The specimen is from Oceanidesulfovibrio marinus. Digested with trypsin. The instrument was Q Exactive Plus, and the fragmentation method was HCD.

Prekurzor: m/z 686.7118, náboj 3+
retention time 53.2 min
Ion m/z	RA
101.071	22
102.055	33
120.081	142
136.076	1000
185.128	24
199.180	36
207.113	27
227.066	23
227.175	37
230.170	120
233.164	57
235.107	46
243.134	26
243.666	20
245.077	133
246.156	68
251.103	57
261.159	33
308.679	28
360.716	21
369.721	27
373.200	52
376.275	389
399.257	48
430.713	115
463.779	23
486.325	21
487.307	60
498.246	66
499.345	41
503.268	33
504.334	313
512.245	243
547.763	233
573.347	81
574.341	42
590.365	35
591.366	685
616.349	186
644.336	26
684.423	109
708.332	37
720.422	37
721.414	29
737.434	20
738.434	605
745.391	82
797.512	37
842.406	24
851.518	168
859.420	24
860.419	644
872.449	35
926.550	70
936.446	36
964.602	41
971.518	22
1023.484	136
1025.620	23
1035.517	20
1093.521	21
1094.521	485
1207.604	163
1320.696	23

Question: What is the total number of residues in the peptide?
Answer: It has 14 residues.

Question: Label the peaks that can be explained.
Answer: 376.275 = y1, 504.334 = y2, 591.366 = y3, 738.434 = y4, 369.721 = y4(2+), 851.518 = y5, 964.602 = y6, 503.268 = b3, 616.349 = b4, 745.391 = b5, 860.419 = b6, 1023.484 = b7, 1094.521 = b8, 1207.604 = b9, 1320.696 = b10, 486.325 = y2-H2O, 487.307 = y2-NH3, 574.341 = y3-NH3, 720.422 = y4-H2O, 721.414 = y4-NH3, 360.716 = y4-H2O(2+), 842.406 = b6-H2O, 185.128 = int AL, 199.180 = int LL-CO, 207.113 = int YA-CO, 227.066 = int ED-H2O, 227.175 = int LL, 233.164 = int LF-CO, 235.107 = int YA, 243.134 = int IE, 245.077 = int ED, 261.159 = int LF, 101.071 = Imm-Q, 102.055 = Imm-E, 120.081 = Imm-F, 136.076 = Imm-Y, 230.170 = tag ion

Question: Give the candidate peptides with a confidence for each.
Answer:
- [TMT6plex]-DTGIEDYALLFSQK[TMT6plex], high

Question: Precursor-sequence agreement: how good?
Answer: The computed m/z is 686.7102; the error is therefore +2.4 ppm.

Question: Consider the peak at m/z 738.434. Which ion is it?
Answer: That peak, m/z 738.434, is y4: the last 4 residues (FSQK), charge 1+.